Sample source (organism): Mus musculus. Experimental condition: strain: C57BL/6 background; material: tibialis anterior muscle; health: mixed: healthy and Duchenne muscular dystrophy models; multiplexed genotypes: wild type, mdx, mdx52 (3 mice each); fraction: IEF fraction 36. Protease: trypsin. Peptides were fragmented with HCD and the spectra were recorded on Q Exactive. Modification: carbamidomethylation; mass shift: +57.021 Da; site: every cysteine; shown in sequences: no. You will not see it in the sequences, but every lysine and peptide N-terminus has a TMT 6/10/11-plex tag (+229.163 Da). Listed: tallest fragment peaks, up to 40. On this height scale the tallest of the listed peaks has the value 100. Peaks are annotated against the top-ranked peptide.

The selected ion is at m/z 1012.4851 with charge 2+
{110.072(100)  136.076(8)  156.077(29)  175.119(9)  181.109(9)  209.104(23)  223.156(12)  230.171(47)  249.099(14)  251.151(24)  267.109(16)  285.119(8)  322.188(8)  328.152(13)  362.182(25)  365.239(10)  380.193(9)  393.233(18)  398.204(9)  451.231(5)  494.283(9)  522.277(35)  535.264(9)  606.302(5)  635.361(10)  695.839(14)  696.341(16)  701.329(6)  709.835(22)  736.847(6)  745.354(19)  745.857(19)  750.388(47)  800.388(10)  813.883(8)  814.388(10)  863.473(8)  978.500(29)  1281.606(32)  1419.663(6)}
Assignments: 156.077 [y1 +H], 285.119 [y2 +E], 398.204 [y3 +L], 535.264 [y4 +H], 606.302 [y5 +A], 393.233 [b1 +Y], 522.277 [b2 +E], 635.361 [b3 +I], 750.388 [b4 +D], 863.473 [b5 +L], 978.500 [b6 +D], 1281.606 [b9 +TSD], 709.835 [b10(2+) +H], 745.354 [b11(2+) +A], 813.883 [b12(2+) +H], 267.109 [y2-H2O], 380.193 [y3-H2O], 365.239 [a1], 494.283 [a2], 181.109 [internal HA-CO], 209.104 [internal HA], 223.156 [internal HL-CO], 251.151 [internal HL], 322.188 [internal AHL], 451.231 [internal AHLE], 110.072 [imm H], 136.076 [imm Y], 230.171 [intact tag], 745.857 [b11(2+) M+1], 814.388 [b12(2+) M+1]
Plausible peptides:
- YEIDLDTSDHAHLEH (near certain, 99%)
PTMs: only the fixed ones
Formula: C85[13C]4H131N22[15N]O31
Monoisotopic mass: 2022.9486 Da
Source protein: ATP-dependent 6-phosphofructokinase, muscle type (Pfkm, P47857)
Protein positions: 755-769
Organism: Mus musculus
Neutral mass: 2022.956 Da
Cleavage: one end was not made by the enzyme